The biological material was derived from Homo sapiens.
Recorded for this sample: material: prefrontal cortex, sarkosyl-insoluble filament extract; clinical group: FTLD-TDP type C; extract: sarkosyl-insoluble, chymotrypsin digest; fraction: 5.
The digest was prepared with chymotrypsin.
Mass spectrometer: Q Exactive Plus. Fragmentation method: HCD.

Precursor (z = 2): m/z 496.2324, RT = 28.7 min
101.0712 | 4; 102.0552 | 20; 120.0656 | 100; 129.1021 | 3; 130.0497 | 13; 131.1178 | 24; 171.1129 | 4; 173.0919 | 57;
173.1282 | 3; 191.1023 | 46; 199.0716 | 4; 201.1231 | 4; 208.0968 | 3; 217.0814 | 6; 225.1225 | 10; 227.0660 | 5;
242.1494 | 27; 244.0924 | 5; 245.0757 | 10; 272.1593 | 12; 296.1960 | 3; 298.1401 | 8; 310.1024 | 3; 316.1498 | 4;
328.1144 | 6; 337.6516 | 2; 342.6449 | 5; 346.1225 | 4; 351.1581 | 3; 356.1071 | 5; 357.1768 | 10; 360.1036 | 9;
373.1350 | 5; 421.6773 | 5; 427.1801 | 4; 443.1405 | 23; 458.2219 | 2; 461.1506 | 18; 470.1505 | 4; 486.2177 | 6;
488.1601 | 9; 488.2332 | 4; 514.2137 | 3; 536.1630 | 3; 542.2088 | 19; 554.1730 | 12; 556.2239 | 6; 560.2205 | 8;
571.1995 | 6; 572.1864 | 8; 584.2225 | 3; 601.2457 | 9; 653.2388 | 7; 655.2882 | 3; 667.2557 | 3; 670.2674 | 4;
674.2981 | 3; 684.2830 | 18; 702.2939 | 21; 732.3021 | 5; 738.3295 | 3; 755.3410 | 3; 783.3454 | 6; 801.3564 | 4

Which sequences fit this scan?
1. LQDEDTVAT - 99%

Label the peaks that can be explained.
- y(1)+, 120.0656
- y(2)-H2O+, 173.0919
- y(2)+, 191.1023
- b(2)+, 242.1494
- b(6)+, 702.2939
- y(1)-H2O+, 102.0552
- int. DEDT, 461.1506
- b(6)-H2O+, 684.2830
- y(3)-H2O+, 272.1593
- b(2)-NH3+, 225.1225
- b(3)+, 357.1768
- int. DE, 245.0757
- int. DED, 360.1036
- b(5)+, 601.2457
- int. QDED, 488.1601
- int. DTV-H2O, 298.1401
- int. DT, 217.0814
- b(7)-H2O+, 783.3454
- b(4)+, 486.2177
- int. EDT-H2O, 328.1144
- int. QD, 244.0924
- int. QDE, 373.1350
- y(7)-H2O+, 732.3021
- int. DE-H2O, 227.0660
- int. TV, 201.1231
- Q immonium, 101.0712
- int. DT-H2O, 199.0716
- int. VA, 171.1129
- int. EDT, 346.1225
- b(7)+, 801.3564
- y(5)-H2O+, 488.2332
- int. DTV, 316.1498
- b(5)-NH3+, 584.2225
- int. TV-CO, 173.1282
- a(6)+, 674.2981
- a(4)+, 458.2219

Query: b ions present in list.
b2, b3, b4, b5, b6 and b7.

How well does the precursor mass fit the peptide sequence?
We calculate m/z 496.2326, so the error is -0.3 ppm.

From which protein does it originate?
2',3'-cyclic-nucleotide 3'-phosphodiesterase (CNP, P09543), residues 37 to 45.

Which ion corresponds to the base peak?
m/z 120.0656 represents y(1)+, namely the last residue (T), charge 1+.